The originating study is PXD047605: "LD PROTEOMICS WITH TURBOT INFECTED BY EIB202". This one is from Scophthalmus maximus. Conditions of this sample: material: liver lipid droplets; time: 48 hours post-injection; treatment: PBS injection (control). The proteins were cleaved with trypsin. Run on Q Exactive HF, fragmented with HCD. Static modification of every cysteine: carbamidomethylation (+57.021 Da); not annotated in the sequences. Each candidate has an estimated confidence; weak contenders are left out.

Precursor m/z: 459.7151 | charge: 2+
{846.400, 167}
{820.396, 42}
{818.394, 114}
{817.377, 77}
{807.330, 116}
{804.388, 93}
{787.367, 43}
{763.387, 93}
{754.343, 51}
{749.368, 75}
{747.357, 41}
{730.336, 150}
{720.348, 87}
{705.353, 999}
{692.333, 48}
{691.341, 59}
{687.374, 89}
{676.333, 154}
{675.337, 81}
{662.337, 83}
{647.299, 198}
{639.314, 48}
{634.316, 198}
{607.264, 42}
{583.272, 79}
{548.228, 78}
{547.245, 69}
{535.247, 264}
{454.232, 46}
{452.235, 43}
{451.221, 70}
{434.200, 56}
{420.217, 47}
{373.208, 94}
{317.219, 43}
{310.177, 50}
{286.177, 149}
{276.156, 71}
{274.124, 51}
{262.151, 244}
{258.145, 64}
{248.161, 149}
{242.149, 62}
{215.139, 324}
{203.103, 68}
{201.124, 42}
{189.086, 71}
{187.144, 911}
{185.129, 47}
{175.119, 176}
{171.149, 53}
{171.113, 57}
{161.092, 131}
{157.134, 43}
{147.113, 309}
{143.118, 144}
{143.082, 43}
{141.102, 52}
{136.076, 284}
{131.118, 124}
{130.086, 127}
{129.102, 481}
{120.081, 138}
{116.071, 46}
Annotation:
147.113	y1 +K
310.177	y2 +Y
454.232	y4 +GS
583.272	y5 +E
730.336	y6 +F
817.377	y7 +S
189.086	b2 +TS
129.102	y1-H2O
130.086	y1-NH3
161.092	a2
120.081	immonium F
136.076	immonium Y
Sequence: TSFEGSYK [99%]
Calculated mass: 917.4131 Da | Matched intensity: 23% | Bond coverage: 6 of 7 | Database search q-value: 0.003 | Precursor neutral mass: 917.416 Da | Order not fixed by the main ion series: G5-S6